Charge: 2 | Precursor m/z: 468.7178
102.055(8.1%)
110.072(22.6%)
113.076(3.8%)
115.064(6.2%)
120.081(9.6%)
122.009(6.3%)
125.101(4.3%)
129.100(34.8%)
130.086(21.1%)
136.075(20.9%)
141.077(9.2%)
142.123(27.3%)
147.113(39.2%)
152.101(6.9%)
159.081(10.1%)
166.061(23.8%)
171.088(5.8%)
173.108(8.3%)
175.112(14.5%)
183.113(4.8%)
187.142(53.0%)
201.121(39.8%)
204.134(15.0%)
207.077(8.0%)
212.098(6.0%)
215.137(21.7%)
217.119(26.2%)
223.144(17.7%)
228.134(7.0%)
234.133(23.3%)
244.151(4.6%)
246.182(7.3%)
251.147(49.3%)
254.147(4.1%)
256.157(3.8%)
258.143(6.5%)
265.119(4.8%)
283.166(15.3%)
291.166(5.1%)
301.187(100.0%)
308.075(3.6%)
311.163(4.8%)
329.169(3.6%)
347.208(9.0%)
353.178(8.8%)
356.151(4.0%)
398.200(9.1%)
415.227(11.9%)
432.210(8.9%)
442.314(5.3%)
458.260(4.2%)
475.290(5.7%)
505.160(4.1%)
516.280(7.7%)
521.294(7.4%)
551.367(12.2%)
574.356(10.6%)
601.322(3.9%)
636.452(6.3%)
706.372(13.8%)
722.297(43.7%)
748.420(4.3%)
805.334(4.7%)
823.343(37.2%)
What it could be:
  ITGC(mmts)TNPGK 99%
PTMs: methylthio (MMTS) blocking on C4
Elemental formula: C37H65N11O13S2
Measured neutral mass: 935.421 Da
Order taken from the database: G3-C4
Ion assignments:
301.187: y3
187.142: a2
722.297: y7
147.113: y1
823.343: y8
215.137: b2
130.086: y1-NH3
204.134: y2
415.227: y4
398.200: y4-NH3
516.280: y5
805.334: y8-H2O
254.147: b3-H2O
308.075: internal TGC(mmts)

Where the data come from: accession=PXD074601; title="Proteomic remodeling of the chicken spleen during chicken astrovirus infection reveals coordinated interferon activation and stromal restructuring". Taxon: Gallus gallus. Experimental condition: strain: specific-pathogen-free White Leghorn; material: spleen; time: 4 days post-infection. Proteins were digested with trypsin. MS used: Q Exactive.